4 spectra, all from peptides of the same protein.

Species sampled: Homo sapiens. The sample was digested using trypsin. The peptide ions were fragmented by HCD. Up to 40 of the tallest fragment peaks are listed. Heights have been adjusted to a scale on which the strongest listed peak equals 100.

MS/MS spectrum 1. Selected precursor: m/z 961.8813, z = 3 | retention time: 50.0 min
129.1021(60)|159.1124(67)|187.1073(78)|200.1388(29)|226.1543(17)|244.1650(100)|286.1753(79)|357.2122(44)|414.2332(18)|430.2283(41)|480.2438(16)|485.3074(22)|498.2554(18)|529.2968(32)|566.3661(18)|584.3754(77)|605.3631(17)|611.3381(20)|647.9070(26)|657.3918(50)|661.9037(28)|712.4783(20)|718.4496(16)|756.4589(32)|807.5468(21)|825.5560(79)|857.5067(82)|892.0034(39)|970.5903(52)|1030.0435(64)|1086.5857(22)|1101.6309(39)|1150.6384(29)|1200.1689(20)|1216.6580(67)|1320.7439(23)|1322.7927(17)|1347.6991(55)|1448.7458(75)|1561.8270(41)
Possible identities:
1) SVVAKVKIPEGTILTMDMLTVKVGEPK 99%
Fragment assignments: 129.10 y1-H2O; 159.11 a2; 187.11 b2; 200.14 int AK; 226.15 y2-H2O; 244.17 y2; 286.18 b3; 357.21 b4; 414.23 int KVGE; 430.23 y4; 485.31 b5; 498.26 int PEGTI; 529.30 y5; 566.37 b6-H2O; 584.38 b6; 605.36 b12^2; 611.34 int PEGTIL; 657.39 y6; 661.90 b13^2; 718.45 b14^2; 756.46 y7; 807.55 b8-H2O; 825.56 b8; 857.51 y8; 892.00 b17^2; 970.59 y9; 1030.04 y19^2; 1086.59 y20^2; 1101.63 y10; 1150.64 y21^2; 1200.17 y22^2; 1216.66 y11; 1320.74 b25^2; 1322.79 b13; 1347.70 y12; 1448.75 y13; 1561.83 y14

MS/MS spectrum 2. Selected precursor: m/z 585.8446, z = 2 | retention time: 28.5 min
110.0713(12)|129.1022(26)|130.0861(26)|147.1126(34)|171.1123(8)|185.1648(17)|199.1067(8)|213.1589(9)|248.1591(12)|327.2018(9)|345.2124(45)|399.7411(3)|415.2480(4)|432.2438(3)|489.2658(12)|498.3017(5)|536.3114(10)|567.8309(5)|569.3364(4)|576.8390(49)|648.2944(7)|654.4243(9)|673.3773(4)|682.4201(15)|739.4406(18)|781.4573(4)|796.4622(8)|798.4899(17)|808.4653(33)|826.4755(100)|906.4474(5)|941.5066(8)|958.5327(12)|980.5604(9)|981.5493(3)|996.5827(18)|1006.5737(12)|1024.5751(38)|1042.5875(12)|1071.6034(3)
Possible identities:
1) LVERALGSPTK 98%
Fragment assignments: 129.10 y1-H2O; 130.09 y1-NH3; 147.11 y1; 171.11 int LG; 185.16 a2; 199.11 int PT; 213.16 b2; 248.16 y2; 327.20 y3-H2O; 345.21 y3; 415.25 y8^2; 432.24 y4; 489.27 y5; 498.30 b4; 569.34 b5; 576.84 prec-H2O^2; 654.42 a6; 673.38 y7; 682.42 b6; 739.44 b7; 808.47 b8-H2O; 826.48 b8; 941.51 y9-NH3; 958.53 y9; 996.58 a10; 1006.57 b10-H2O; 1024.58 b10

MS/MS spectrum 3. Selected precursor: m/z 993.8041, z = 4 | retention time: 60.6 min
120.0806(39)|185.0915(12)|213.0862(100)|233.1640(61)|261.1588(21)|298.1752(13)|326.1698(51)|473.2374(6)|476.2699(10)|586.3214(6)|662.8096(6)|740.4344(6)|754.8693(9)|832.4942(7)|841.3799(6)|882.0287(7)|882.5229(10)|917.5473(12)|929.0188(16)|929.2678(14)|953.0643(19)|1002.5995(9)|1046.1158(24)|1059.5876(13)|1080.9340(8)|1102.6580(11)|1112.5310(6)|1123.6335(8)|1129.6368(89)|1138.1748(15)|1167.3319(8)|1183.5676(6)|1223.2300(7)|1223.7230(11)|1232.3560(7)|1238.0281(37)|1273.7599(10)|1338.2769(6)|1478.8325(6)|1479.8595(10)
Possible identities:
1) LFPDIPIGYSGHETGIAISVAAVALGAKVLERHITLDK 99%
Fragment assignments: 120.08 Imm-F; 185.09 int PD-CO; 213.09 int PD; 233.16 a2; 261.16 b2; 326.17 int PDI; 473.24 b4; 476.27 y4; 586.32 b5; 740.43 y13^2; 832.49 y15^2; 882.03 y16^2; 882.52 y7; 917.55 y17^2; 953.06 y18^2; 1002.60 y19^2; 1046.12 y20^2; 1059.59 y31^3; 1102.66 y21^2; 1129.64 y33^3; 1138.17 y22^2; 1167.33 y34^3; 1223.23 y24^2; 1223.72 y24^2 M+1; 1238.03 y36^3; 1273.76 y25^2; 1338.28 y26^2; 1478.83 y29^2; 1479.86 y13

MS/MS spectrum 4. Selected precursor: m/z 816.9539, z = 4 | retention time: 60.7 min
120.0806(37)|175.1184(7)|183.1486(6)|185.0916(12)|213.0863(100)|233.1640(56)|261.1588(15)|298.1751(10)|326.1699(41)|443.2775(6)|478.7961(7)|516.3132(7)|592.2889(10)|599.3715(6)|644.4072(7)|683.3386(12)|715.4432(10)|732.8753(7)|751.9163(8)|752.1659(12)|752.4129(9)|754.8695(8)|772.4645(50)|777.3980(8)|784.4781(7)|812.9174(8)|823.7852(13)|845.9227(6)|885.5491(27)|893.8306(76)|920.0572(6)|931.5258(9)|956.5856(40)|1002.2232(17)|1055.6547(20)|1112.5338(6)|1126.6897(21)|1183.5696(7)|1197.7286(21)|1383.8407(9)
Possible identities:
1) LFPDIPIGYSGHETGIAISVAAVALGAKVLER 99%
Fragment assignments: 120.08 Imm-F; 175.12 y1; 185.09 int PD-CO; 213.09 int PD; 233.16 a2; 261.16 b2; 326.17 int PDI; 443.28 y8^2; 478.80 y9^2; 516.31 y4; 599.37 y12^2; 644.41 y5; 715.44 y6; 751.92 y30^4; 752.17 y30^4 M+1; 752.41 y30^4 M+2; 772.46 y7; 784.48 y16^2; 823.79 y25^3; 885.55 y8; 893.83 y27^3; 920.06 y19^2; 931.53 y28^3; 956.59 y9; 1002.22 y30^3; 1055.65 y10; 1126.69 y11; 1197.73 y12; 1383.84 y14

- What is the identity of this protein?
  N-acetylneuraminate-9-phosphate synthase (NANS, Q9NR45).

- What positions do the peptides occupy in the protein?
  LFPDIPIGYSGHETGIAISVAAVALGAKVLER (206-237), LFPDIPIGYSGHETGIAISVAAVALGAKVLERHITLDK (206-243), LVERALGSPTK (268-278), SVVAKVKIPEGTILTMDMLTVKVGEPK (294-320).

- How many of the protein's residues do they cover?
  The peptides cover 76 of the 359 residues, i.e. 21%.